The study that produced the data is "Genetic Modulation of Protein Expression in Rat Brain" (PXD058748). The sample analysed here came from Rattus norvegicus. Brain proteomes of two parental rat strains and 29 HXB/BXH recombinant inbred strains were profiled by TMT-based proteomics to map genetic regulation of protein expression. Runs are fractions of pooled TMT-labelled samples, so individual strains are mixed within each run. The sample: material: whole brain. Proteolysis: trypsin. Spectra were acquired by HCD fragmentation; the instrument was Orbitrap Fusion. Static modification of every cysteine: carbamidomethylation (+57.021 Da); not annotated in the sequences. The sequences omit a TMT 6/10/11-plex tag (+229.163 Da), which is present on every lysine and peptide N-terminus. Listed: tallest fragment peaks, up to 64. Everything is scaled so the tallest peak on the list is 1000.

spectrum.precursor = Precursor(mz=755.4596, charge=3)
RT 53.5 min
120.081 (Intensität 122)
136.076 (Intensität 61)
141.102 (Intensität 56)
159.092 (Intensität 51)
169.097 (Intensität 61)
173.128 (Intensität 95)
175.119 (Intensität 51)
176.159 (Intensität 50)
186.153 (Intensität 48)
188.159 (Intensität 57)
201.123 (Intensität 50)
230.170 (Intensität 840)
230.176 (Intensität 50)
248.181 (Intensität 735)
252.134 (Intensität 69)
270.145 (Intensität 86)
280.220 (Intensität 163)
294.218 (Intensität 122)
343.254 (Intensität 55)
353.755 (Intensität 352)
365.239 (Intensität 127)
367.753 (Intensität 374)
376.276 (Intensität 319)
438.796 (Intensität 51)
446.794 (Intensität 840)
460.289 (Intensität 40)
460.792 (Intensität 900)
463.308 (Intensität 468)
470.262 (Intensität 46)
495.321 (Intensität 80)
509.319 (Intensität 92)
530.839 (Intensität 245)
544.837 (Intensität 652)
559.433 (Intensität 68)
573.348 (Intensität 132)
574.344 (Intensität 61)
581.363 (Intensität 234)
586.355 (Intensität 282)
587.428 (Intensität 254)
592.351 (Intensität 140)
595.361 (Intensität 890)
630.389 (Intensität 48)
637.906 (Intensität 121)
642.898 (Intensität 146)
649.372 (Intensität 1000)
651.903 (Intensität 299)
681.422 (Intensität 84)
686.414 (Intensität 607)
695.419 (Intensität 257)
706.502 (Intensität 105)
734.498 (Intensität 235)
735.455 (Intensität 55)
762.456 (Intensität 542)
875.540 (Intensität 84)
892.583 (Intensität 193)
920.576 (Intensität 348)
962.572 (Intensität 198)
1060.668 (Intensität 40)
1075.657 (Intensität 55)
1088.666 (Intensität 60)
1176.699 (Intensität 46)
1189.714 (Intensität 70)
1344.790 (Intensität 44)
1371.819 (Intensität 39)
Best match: KFWPATLSILGESK (confident)
Chemical formula: C99[13C]12H177N20[15N]3O26
Theoretical neutral mass: 2263.3549 Da
Mass error: +0.9 ppm
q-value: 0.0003
Protein match: Alsin (Als2, P0C5Y8)
Species: Rattus norvegicus
Order not shown by the fragments: none
Peak labels:
m/z 649.372: y4
m/z 460.792: b3(2+)
m/z 595.361: b6(2+)
m/z 230.170: whole tag
m/z 544.837: b5(2+)
m/z 686.414: b8-H2O(2+)
m/z 762.456: y5
m/z 463.308: y2
m/z 367.753: b2(2+)
m/z 920.576: b3
m/z 376.276: y1
m/z 651.903: b7(2+)
m/z 586.355: b6-H2O(2+)
m/z 695.419: b8(2+)
m/z 587.428: b1
m/z 734.498: b2
m/z 962.572: y7
m/z 892.583: a3
m/z 642.898: b7-H2O(2+)
m/z 592.351: y3
m/z 294.218: b1(2+)
m/z 120.081: imm. F
m/z 706.502: a2
m/z 173.128: LS-CO internal
m/z 509.319: b4(2+)
m/z 270.145: PAT internal
m/z 875.540: y6
m/z 1189.714: b6
m/z 252.134: PAT-H2O internal
m/z 559.433: a1
m/z 169.097: PA internal
m/z 574.344: y3-H2O
m/z 1088.666: b5
m/z 141.102: PA-CO internal
m/z 1075.657: y8
m/z 159.092: imm. W
m/z 201.123: LS internal
m/z 470.262: PATLS internal
m/z 1176.699: y9
m/z 1344.790: y11
m/z 1060.668: a5
m/z 1371.819: b8-H2O